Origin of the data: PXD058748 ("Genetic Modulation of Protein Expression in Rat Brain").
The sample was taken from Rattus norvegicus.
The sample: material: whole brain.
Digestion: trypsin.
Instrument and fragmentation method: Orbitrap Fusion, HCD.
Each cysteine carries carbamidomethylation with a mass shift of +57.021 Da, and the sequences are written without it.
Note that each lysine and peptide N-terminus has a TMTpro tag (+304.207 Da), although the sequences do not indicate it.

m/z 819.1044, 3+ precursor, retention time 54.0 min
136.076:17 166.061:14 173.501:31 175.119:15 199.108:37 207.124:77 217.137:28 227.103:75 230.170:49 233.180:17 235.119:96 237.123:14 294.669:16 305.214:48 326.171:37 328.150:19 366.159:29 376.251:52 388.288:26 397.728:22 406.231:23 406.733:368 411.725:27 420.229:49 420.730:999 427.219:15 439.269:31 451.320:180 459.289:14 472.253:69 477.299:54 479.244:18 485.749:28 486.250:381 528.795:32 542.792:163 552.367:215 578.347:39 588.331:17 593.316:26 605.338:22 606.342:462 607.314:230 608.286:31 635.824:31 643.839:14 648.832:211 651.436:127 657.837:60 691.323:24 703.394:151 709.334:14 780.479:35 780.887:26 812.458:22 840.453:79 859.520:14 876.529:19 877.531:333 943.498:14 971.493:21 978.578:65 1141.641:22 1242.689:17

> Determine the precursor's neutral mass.
2454.291 Da, calculated as (m/z − 1.00728) × 3.

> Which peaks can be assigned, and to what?
y1 451.320
y2 552.367
y3 651.436
y4 780.479
y5 877.531
y5^2 439.269
y6 978.578
y7 1141.641
y8 1242.689
b1 376.251
b2 477.299
b3 606.342
b4 703.394
b5 840.453
b5^2 420.730
b6 971.493
b6^2 486.250
b7^2 542.792
b8^2 607.314
b9^2 657.837
y5-H2O 859.520
b2-H2O 459.289
b3-H2O 588.331
b5-H2O^2 411.725
b9-H2O^2 648.832
b11-H2O^2 780.887
a3 578.347
a5 812.458
a6 943.498
int. TP 199.108
int. PH-CO 207.124
int. EP 227.103
int. PH 235.119
int. PEV 326.171
int. TEP 328.150
int. PHM 366.159
int. TPEV 427.219
int. PHML 479.244
int. PHMLE 608.286
int. PHMLET 709.334
immonium Y 136.076
whole tag 305.214

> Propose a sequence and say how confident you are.
* ATEPHMLETYTPEVTK 99%

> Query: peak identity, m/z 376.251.
That's b1 at m/z 376.251, in other words the first residue (A), charge 1+.

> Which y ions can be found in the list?
y1, y2, y3, y4, y5, y6, y7 and y8.